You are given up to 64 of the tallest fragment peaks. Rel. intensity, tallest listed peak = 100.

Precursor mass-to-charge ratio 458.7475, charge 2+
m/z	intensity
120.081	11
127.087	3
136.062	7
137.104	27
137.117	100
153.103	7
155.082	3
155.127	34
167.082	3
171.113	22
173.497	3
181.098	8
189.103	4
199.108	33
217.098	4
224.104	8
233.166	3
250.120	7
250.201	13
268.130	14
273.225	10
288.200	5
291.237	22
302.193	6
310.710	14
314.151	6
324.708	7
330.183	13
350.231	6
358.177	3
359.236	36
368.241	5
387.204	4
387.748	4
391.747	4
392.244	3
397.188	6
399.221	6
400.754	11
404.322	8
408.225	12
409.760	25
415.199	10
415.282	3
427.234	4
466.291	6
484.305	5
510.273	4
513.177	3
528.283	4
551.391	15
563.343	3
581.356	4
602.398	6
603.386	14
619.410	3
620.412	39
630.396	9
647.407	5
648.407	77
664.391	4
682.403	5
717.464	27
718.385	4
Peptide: TPS[Phospho]FLK[Label:13C(6)15N(2)]K[Label:13C(6)15N(2)]
Posterior probability: 0.99
Other candidates: none
PTMs: phosphorylation on S3, a heavy SILAC label on K6 and a heavy SILAC label on K7
Theoretical neutral mass: 915.4802 Da
Mass error: +0.3 ppm
Precursor neutral mass: 915.480 Da
Peaks accounted for: {"y1-H2O": 137.117, "y5-H3PO4": 620.412, "y6-H3PO4++": 359.236, "y1": 155.127, "b2": 199.108, "y6-H3PO4": 717.464, "precursor-H3PO4++": 409.760, "y2": 291.237, "a2": 171.113, "y4": 551.391, "y5-H3PO4++": 310.710, "b3-H3PO4": 268.130, "int. LK[Label:13C(6)15N(2)]": 250.201, "y6++": 408.225, "Imm-F": 120.081, "b4-H3PO4": 415.199, "y2-H2O": 273.225, "y3": 404.322, "b2-H2O": 181.098, "y6-H2O++": 399.221, "y5": 718.385, "b5-H3PO4": 528.283, "b6-H3PO4": 664.391, "b4": 513.177}

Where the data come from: This sample is of Homo sapiens origin. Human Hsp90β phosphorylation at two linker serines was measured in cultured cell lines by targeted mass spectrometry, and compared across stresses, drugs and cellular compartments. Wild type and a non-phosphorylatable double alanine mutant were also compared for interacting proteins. Acquisition was done on Orbitrap Fusion.